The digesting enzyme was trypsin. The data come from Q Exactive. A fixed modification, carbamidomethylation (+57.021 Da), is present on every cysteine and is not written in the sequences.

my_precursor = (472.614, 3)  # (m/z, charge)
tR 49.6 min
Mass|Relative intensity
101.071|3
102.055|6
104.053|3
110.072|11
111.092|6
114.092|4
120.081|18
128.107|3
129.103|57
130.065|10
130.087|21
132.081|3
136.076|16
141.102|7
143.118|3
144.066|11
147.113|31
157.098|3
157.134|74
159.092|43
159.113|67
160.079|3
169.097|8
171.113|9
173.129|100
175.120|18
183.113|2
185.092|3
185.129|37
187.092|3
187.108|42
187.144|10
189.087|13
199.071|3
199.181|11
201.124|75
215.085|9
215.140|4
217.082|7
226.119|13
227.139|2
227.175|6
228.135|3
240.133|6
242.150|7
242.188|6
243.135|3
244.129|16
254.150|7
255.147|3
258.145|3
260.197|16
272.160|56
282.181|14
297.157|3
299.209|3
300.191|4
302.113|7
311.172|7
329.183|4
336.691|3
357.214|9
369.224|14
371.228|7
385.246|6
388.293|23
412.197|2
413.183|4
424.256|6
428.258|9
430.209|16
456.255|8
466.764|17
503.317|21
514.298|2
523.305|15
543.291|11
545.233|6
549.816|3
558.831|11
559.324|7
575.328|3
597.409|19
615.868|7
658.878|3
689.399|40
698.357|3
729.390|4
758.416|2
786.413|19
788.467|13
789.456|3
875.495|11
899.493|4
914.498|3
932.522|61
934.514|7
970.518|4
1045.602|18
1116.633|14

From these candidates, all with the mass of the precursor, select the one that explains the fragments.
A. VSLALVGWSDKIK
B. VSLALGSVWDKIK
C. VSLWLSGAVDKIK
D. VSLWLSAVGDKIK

Final answer: B, VSLALGSVWDKIK. b and y ions matched to peaks: 14 for A, 17 for B, 9 for C and 9 for D.

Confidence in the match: 0.99
What each peak is: y(1) +K = 147.113, y(2) +I = 260.197, y(3) +K = 388.293, y(4) +D = 503.317, y(5) +W = 689.399, y(6) +V = 788.467, y(7) +S = 875.495, y(8) +G = 932.522, y(8)(2+) = 466.764, y(9) +L = 1045.602, y(9)(2+) = 523.305, y(10) +A = 1116.633, y(10)(2+) = 558.831, y(12)(2+) +SL = 658.878, b(2) +VS = 187.108, b(3) +L = 300.191, b(4) +A = 371.228, y(1)-H2O = 129.103, y(1)-NH3 = 130.087, y(2)-H2O = 242.188, y(5)-NH3(2+) = 336.691, y(8)-H2O = 914.498, y(9)-H2O(2+) = 514.298, y(10)-H2O(2+) = 549.816, b(2)-H2O = 169.097, b(3)-H2O = 282.181, a(2) = 159.113, int GSV-H2O = 226.119, int LGS-H2O = 240.133, int ALG = 242.150, int GSV = 244.129, int SLA-H2O = 254.150, int LGS = 258.145, int SLA = 272.160, int ALGS = 329.183, int DKI = 357.214, int SLAL = 385.246, int WDK = 430.209, int WDKI = 543.291, imm(W) = 159.092